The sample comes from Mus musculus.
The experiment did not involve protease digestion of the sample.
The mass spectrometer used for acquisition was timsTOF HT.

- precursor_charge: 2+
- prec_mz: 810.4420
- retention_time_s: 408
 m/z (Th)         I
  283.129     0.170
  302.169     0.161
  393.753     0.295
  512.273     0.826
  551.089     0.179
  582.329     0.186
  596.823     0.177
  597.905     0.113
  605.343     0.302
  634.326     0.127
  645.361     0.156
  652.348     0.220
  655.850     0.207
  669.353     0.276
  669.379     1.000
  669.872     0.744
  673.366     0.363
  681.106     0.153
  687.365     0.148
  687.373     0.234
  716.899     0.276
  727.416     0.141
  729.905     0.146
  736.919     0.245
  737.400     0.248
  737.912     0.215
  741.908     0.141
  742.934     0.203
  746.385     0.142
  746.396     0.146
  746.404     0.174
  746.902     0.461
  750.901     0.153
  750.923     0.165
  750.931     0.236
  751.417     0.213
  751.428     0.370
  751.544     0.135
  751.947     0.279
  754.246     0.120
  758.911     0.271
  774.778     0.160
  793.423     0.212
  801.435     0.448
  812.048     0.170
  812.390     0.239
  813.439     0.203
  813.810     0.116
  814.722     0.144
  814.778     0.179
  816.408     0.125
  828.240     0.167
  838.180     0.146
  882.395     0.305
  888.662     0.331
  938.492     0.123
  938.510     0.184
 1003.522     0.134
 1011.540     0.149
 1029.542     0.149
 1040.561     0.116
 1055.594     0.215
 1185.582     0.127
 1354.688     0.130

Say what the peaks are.
283.13 [y2] | 512.27 [y4] | 596.82 [b12-NH3++] | 605.34 [b12++] | 634.33 [b6-H2O] | 652.35 [b6] | 669.35 [y13-NH3++] | 669.38 [b13++] | 737.40 [y14-H2O++] | 741.91 [b14-H2O++] | 746.40 [y14++] | 750.92 [b14++] | 801.44 [precursor-H2O++] | 938.51 [b9]

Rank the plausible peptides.
KHAVSEGTKAVTKYT 0.95

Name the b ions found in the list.
b6, b9, b12, b13 and b14.